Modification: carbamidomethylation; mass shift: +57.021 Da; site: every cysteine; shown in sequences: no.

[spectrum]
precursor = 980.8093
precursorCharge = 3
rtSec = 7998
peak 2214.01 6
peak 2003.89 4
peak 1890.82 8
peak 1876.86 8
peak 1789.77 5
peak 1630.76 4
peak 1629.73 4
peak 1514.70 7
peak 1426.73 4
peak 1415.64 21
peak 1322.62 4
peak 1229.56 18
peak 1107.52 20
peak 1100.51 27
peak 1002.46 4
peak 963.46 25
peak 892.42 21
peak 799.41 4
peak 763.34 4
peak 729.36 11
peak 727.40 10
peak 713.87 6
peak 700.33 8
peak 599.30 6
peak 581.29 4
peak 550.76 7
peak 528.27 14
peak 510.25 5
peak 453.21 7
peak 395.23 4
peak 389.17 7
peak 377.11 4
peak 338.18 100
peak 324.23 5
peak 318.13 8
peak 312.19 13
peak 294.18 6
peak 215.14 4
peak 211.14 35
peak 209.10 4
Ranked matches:
- PLTTDAKPLLTCDVWEHAYYIDYR, probability 99%
PTMs: only the fixed ones
Calculated monoisotopic mass: 2939.4164 Da
Mass error: -3.5 ppm
Intensity explained: 95%
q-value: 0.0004
Taxon: Cupriavidus metallidurans
Peak identities: internal HA at 209.10; b2 at 211.14; internal LT at 215.14; b3-H2O at 294.18; b3 at 312.19; internal TTD at 318.13; internal PLL at 324.23; y2 at 338.18; internal TCD at 377.11; internal TTDA at 389.17; b4-H2O at 395.23; y3 at 453.21; b5-H2O at 510.25; b5 at 528.27; y8^2+ at 550.76; b6-H2O at 581.29; b6 at 599.30; internal PLLTCD at 700.33; b13^2+ at 713.87; b7 at 727.40; y5 at 729.36; y6 at 892.42; y7 at 963.46; y15^2+ at 1002.46; y8 at 1100.51; y17^2+ at 1107.52; y9 at 1229.56; y10 at 1415.64; b13 at 1426.73; y11 at 1514.70; y12 at 1629.73; y13 at 1789.77; y14 at 1890.82; y15 at 2003.89; y17 at 2214.01

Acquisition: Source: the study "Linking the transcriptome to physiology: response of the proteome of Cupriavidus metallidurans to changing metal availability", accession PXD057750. Biological source: Cupriavidus metallidurans CH34. Sample conditions: medium: Tris-buffered mineral salt medium with sodium gluconate. Proteolysis was carried out with trypsin. Fragmentation by HCD; spectra measured on Orbitrap Exploris 480.